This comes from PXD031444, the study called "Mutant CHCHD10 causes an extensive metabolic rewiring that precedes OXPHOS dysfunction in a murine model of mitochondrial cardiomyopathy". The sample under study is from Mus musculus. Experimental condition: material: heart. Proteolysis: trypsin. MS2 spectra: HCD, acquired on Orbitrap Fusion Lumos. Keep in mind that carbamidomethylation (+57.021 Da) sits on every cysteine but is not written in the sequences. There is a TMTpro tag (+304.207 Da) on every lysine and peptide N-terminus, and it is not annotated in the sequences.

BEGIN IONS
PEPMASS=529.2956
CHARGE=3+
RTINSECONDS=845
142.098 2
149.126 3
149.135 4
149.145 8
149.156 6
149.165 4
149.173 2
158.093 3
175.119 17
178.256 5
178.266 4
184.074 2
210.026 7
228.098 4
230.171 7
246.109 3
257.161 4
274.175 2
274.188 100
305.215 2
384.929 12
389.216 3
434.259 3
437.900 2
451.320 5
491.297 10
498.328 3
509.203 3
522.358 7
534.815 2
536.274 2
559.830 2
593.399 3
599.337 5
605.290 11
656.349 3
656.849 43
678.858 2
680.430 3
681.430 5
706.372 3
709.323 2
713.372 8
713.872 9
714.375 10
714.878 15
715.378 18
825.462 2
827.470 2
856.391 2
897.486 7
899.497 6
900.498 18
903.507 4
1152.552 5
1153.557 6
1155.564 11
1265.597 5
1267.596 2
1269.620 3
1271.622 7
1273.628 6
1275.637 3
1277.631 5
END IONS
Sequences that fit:
* EKDSEDVR (99%)
PTMs: only the fixed ones
Formula: C54[13C]14H114N14[15N]4O24
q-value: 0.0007
Protein: La-related protein 4 (Larp4, Q8BWW4)
Measured neutral mass: 1584.865 Da
Annotated peaks: 158.093: y1-NH3, 175.119: y1, 257.161: y2-NH3, 274.188: y2, 305.215: tag ion, 389.216: y3, 434.259: b1, 491.297: b3^2, 534.815: b4^2, 599.337: b5^2, 605.290: y5, 656.849: b6^2